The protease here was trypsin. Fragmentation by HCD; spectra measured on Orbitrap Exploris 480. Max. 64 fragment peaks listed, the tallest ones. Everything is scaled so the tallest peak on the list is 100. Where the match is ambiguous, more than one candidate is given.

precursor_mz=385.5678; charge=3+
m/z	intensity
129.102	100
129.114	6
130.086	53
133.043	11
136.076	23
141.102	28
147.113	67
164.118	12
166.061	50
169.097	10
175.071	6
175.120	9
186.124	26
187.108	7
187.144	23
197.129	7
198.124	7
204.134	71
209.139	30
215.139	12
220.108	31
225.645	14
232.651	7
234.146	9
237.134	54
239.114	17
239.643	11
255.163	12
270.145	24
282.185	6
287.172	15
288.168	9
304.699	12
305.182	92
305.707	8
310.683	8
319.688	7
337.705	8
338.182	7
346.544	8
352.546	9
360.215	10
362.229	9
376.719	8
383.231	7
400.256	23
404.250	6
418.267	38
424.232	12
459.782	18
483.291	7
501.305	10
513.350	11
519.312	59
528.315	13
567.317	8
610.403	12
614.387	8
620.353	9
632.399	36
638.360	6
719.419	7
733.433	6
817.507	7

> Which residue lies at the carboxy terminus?
Lysine, symbol K.

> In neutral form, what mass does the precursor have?
The calculation (m/z − 1.00728) × 3 returns 1153.682 Da.

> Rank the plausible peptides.
VHTK[Carbamidomethyl]LTLTGK (probable, 90%)

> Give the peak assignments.
147.113 [y1], 204.134 [y2], 305.182 [y3], 418.267 [y4], 519.312 [y5], 632.399 [y6], 817.507 [y7], 459.782 [y8++], 528.315 [y9++], 352.546 [y9+++], 237.134 [b2], 338.182 [b3], 129.102 [y1-H2O], 130.086 [y1-NH3], 186.124 [y2-H2O], 187.108 [y2-NH3], 287.172 [y3-H2O], 400.256 [y4-H2O], 501.305 [y5-H2O], 614.387 [y6-H2O], 719.419 [b6-H2O], 360.215 [b6-H2O++], 209.139 [a2], 187.144 [int. LT-CO], 197.129 [int. LT-H2O], 215.139 [int. LT], 239.114 [int. HT], 424.232 [int. HTK[Carbamidomethyl]]